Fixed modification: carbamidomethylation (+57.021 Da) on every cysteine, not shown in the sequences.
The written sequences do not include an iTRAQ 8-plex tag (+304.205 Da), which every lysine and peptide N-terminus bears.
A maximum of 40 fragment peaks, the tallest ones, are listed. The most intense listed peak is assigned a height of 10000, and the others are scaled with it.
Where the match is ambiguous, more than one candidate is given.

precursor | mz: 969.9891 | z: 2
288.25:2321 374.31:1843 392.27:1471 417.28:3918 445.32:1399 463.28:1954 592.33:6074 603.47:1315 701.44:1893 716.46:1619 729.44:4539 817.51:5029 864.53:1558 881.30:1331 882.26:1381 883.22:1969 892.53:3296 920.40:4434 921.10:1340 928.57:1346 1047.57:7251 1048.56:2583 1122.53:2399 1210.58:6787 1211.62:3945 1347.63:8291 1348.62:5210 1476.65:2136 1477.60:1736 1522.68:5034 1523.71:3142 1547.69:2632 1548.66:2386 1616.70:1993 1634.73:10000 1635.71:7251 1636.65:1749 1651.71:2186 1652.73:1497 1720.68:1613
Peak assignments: 288.25 -> y2, 392.27 -> b1, 417.28 -> y3, 445.32 -> b2-H2O, 463.28 -> b2, 592.33 -> b3, 603.47 -> b8-H2O^2, 701.44 -> a4, 716.46 -> y6, 729.44 -> b4, 817.51 -> y7, 864.53 -> a5, 883.22 -> b13^2, 892.53 -> b5, 928.57 -> y8-H2O, 1047.57 -> y9, 1048.56 -> y9 M+1, 1122.53 -> b7, 1210.58 -> y10, 1211.62 -> y10 M+1, 1347.63 -> y11, 1348.62 -> y11 M+1, 1476.65 -> y12, 1477.60 -> y12 M+1, 1522.68 -> b11, 1523.71 -> b11 M+1, 1547.69 -> y13, 1548.66 -> y13 M+1, 1651.71 -> b12, 1652.73 -> b12 M+1
Call: SAEHYTETALDEIR (prob. 99%)
Mods: only the fixed ones | Theoretical neutral mass: 1937.9637 Da | Explained intensity: 75% | Bond coverage: 10 of 13 | From protein: SRSF protein kinase 1 (Srpk1, A0A9K3Y6Q8) | Observed mass: 1937.964 Da | Residues whose order the peaks leave open: T6-E7, A9-D11

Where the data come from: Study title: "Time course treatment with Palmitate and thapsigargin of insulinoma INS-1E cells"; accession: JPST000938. organism=Rattus rattus. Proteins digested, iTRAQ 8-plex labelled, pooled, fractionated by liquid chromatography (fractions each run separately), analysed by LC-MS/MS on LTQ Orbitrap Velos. Recorded for this sample: material: INS-1E insulinoma cells; strain: INS-1E. Digestion of the proteins employed trypsin. Fragmentation by CID; spectra measured on LTQ Orbitrap Velos. Fragments were measured at unit resolution, so match them within 0.5 m/z.